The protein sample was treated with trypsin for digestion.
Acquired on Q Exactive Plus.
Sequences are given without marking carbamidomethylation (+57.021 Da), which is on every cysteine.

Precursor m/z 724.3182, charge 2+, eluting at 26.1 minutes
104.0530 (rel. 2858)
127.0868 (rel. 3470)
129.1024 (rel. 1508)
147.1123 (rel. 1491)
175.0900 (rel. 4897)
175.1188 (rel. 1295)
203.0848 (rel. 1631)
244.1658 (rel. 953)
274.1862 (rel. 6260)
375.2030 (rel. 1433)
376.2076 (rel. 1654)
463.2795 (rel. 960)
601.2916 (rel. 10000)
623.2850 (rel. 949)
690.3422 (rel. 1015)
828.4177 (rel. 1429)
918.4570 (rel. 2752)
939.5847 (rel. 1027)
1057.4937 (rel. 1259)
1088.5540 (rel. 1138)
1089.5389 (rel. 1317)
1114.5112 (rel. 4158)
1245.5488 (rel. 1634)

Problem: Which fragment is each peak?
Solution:
601.2916	y5
274.1862	y2
175.0900	a2
1114.5112	y11
104.0530	Imm-M
1245.5488	y12
203.0848	b2
828.4177	y7
175.1188	y1
1057.4937	y10
623.2850	y12²⁺

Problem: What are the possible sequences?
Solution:
- AMMGGGDNIPDDVR - 99%

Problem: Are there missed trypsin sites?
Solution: No missed sites.

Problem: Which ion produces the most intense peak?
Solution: mz=601.2916; ion=y5; description=the last 5 residues (PDDVR), charge 1+